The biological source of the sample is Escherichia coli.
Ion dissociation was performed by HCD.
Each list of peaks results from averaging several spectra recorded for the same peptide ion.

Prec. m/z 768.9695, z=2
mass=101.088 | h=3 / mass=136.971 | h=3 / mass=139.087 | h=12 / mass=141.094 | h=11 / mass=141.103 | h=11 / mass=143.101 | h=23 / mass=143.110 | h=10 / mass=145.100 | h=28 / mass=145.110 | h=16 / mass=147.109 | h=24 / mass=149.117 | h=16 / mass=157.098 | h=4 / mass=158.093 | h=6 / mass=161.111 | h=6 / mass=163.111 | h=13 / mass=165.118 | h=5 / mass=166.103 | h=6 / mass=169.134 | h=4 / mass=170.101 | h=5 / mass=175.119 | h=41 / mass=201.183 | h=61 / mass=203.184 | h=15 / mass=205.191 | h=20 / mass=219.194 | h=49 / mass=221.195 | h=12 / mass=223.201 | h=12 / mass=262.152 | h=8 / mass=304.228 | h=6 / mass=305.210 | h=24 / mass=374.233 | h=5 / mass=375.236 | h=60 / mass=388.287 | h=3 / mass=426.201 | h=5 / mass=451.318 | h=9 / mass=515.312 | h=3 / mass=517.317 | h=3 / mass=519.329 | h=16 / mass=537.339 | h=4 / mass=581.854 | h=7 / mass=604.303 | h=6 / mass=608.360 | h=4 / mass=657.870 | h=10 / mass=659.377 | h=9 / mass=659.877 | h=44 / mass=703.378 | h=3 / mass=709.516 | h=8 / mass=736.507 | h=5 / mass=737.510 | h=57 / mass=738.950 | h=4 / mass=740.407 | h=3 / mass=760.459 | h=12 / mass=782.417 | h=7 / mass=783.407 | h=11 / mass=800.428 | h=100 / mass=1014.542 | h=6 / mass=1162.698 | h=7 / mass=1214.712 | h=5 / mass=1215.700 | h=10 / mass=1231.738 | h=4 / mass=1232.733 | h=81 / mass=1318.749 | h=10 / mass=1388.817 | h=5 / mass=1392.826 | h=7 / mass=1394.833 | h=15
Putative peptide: (itraq8)-K(itraq8)PVNDLSR
Confidence in the match: 99%
Other possibilities: n/a
Explained intensity: 36%
From protein: Phosphate acetyltransferase (pta, P0A9M8)
Position in protein: 685-692
Protein's organism: Escherichia coli
Interpreted peaks: {"800.428": "y7", "375.236": "y3", "737.510": "b1", "175.119": "y1", "305.210": "tag ion", "760.459": "precursor-NH3^2", "783.407": "y7-NH3", "709.516": "a1", "262.152": "y2", "581.854": "b5^2", "1162.698": "b5", "782.417": "y7-H2O", "158.093": "y1-NH3", "604.303": "y5", "426.201": "int. PVND", "703.378": "y6"}